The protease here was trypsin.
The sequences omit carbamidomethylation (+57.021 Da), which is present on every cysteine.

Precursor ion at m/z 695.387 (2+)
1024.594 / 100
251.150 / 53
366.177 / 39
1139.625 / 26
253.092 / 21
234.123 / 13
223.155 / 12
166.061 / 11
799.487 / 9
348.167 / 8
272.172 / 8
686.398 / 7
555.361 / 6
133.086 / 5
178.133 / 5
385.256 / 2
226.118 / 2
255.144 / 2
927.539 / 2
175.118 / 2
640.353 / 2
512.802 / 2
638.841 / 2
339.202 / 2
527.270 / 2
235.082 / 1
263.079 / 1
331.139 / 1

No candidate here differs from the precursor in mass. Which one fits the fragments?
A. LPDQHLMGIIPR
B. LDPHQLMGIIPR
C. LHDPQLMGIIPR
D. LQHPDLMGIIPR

The answer is LHDPQLMGIIPR, option C.

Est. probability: 0.99
Peak identities: y1 = 175.12 | y2 = 272.17 | y3 = 385.26 | y5 = 555.36 | y6 = 686.40 | y7 = 799.49 | y8 = 927.54 | y9 = 1024.59 | y9^2 = 512.80 | y10 = 1139.63 | y11^2 = 638.84 | b2 = 251.15 | b3 = 366.18 | y2-NH3 = 255.14 | b3-H2O = 348.17 | a2 = 223.16 | int. PQ = 226.12 | int. HD = 253.09 | int. PQL = 339.20